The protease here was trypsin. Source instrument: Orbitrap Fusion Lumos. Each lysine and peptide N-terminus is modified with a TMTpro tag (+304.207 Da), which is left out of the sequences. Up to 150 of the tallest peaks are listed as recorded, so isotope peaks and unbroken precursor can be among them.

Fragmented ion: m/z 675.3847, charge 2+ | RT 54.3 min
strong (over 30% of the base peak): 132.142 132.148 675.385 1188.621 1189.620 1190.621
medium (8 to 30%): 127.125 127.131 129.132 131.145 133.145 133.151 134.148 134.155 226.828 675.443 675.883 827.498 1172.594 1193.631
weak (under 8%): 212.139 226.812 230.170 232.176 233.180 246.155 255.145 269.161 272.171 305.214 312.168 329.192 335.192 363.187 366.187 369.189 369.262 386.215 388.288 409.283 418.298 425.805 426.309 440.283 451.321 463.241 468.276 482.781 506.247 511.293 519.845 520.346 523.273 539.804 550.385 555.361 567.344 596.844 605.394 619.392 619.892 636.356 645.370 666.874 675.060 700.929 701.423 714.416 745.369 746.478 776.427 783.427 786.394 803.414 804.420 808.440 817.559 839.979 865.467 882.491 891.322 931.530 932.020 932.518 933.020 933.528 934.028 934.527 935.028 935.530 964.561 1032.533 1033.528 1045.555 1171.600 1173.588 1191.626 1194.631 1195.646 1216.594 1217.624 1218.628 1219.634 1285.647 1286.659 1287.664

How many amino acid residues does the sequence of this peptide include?
9 amino acid residues.

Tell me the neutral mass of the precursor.
1348.755 Da, which is the difference m/z − 1.00728 multiplied by 2.

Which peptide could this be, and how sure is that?
YVFIHGGPR 99%

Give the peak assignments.
127.125 tag reporter, 127.131 tag reporter, 129.132 tag reporter, 131.145 tag reporter, 132.142 tag reporter, 132.148 tag reporter, 133.145 tag reporter, 133.151 tag reporter, 134.148 tag reporter, 134.155 tag reporter, 255.145 y2-17, 272.171 y2, 305.214 intact tag, 312.168 y3-17, 329.192 y3, 369.189 y4-17, 386.215 y4, 440.283 a1, 468.276 b1, 482.781 b5^2, 506.247 y5-17, 511.293 b6^2, 523.273 y5, 539.804 b7^2, 567.344 b2, 636.356 y6, 666.874 precursor-17^2, 675.385 precursor^2, 675.883 precursor^2+i, 714.416 b3, 783.427 y7, 827.498 b4, 865.467 y8-17, 882.491 y8, 964.561 b5

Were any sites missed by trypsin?
There are none.

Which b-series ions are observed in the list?
b1, b2, b3, b4, b5, b6 and b7.